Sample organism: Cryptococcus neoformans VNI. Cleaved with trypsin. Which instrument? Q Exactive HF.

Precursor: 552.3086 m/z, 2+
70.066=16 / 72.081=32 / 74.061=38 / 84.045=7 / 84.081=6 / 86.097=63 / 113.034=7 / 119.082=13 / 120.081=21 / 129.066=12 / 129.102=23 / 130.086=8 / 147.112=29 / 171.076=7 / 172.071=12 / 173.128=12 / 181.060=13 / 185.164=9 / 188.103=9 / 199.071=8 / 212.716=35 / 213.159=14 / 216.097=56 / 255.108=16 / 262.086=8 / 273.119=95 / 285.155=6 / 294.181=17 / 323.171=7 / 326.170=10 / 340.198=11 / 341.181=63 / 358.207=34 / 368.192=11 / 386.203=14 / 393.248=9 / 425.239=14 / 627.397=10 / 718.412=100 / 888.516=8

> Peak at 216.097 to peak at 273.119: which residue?
The spacing of 57.022 matches glycine (G), whose residue mass is 57.021.

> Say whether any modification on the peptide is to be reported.
Nope.

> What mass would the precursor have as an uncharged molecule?
It comes to 1102.603 Da, via (m/z − 1.00728) × 2.

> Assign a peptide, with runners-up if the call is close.
TNGLPVEVFK
Certainty: very high

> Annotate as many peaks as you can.
m/z 718.412: y6
m/z 273.119: b3
m/z 86.097: imm. L/I
m/z 216.097: b2
m/z 74.061: a1
m/z 358.207: a4
m/z 72.081: imm. V
m/z 147.112: y1
m/z 129.102: y1-H2O
m/z 120.081: imm. F
m/z 294.181: y2
m/z 255.108: b3-H2O
m/z 70.066: imm. P
m/z 386.203: b4
m/z 425.239: int. PVEV
m/z 172.071: int. NG
m/z 368.192: b4-H2O
m/z 326.170: int. PVE
m/z 188.103: a2
m/z 393.248: y3
m/z 199.071: b2-NH3
m/z 130.086: y1-NH3
m/z 888.516: y8
m/z 84.045: imm. E-H2O
m/z 285.155: int. NGL
m/z 84.081: imm. K-NH3

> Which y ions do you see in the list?
y1, y2, y3, y6 and y8.

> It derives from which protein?
NmrA-like domain-containing protein (CNAG_03974, J9VLM3), residues 243 to 252.